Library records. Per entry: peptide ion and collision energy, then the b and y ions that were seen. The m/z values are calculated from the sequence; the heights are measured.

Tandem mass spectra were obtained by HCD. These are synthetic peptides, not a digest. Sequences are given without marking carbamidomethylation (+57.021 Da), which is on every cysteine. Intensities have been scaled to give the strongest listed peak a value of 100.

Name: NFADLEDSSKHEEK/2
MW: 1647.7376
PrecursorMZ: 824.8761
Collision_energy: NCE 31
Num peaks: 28
147.113 15 y1
262.119 100 b2
276.155 27 y2
333.156 50 b3
405.198 14 y3
448.183 64 b4
542.257 56 y4
544.746 4 y9^2
561.267 14 b5
601.288 20 y10^2
658.802 26 y11^2
670.352 9 y5
687.302 10 b12^2
690.309 14 b6
694.320 65 y12^2
751.823 28 b13^2
757.384 13 y6
767.855 26 y13^2
805.336 7 b7
844.416 44 y7
959.443 54 y8
1088.485 84 y9
1107.495 5 b10
1201.570 48 y10
1316.596 84 y11
1373.597 15 b12
1387.634 70 y12
1502.639 5 b13

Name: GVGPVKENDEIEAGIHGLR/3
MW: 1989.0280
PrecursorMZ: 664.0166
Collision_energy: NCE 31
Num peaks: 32
157.097 12 b2
175.119 16 y1
214.119 6 b3
241.645 25 y4^2
298.187 6 y5^2
326.698 16 y6^2
345.224 30 y3
362.217 28 y7^2
410.240 6 b5
426.738 18 y8^2
448.727 8 b9^2
482.283 50 y4
483.280 21 y9^2
513.249 17 b10^2
569.791 3 b11^2
595.367 16 y5
605.315 2 y11^2
634.312 2 b12^2
652.389 79 y6
723.426 93 y7
781.420 3 b8
790.905 15 y14^2
851.923 3 b17^2
852.469 100 y8
888.966 6 y16^2
896.447 21 b9
908.465 3 b18^2
917.476 30 y17^2
965.553 16 y9
1025.490 80 b10
1138.574 10 b11
1267.616 3 b12

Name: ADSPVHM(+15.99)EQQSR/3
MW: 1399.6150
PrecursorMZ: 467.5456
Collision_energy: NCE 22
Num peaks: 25
175.119 1 y1
187.071 31 b2
195.608 1 y3^2
259.638 1 y4^2
262.151 3 y2
274.103 8 b3
304.145 1 b6^2
324.159 1 y5^2
390.210 7 y3
397.677 2 y6^2
442.184 1 b8^2
466.206 12 y7^2
470.225 1 b5
506.214 1 b9^2
515.740 10 y8^2
518.268 3 y4
564.267 51 y9^2
570.243 1 b10^2
607.783 100 y10^2
647.311 1 y5
665.296 27 y11^2
794.346 1 y6
883.361 1 b8
931.405 1 y7
1030.474 1 y8